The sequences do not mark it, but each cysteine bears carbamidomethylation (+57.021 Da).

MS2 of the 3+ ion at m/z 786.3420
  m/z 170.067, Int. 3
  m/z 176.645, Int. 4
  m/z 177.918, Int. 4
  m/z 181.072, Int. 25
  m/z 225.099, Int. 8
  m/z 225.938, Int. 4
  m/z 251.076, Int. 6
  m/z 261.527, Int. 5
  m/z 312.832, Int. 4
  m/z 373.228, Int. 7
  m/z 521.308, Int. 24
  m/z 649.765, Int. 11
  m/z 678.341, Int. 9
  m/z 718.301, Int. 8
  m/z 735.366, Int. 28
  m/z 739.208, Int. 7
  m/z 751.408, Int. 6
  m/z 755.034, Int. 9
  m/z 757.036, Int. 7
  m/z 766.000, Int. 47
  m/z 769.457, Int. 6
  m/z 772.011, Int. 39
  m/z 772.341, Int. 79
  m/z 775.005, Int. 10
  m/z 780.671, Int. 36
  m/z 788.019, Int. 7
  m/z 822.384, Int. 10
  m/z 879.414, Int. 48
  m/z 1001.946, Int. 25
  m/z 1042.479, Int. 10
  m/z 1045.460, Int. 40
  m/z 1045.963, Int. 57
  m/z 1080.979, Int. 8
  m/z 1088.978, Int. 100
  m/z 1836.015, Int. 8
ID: [Carbamyl]-HSSGGGSRGGSSSGGGYGSGGGGSSSVK (0.90)
Modified residues: carbamylation on the N-terminus; From protein: Keratin, type II cytoskeletal 2 epidermal (KRT2, P35908); Species: Homo sapiens; Measured neutral mass: 2356.004 Da; Order taken from the database: G4-G16, G21-K28
Assignments: b1+ 181.07, b16-NH3++ 649.77, y8+ 678.34, y9+ 735.37, prec-NH3+++ 780.67, y10+ 822.38, y11+ 879.41, y25++ 1001.95, y12+ 1042.48, y26++ 1045.46, y26++ iso1 1045.96, y27++ 1088.98

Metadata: The sample was taken from Homo sapiens. Experimental condition: strain: U2OS; treatment: hydroxyurea; time: 2 h; extract: His10-SUMO-2 conjugate purification (denaturing). The protease here was trypsin. Fragment ions were generated by HCD.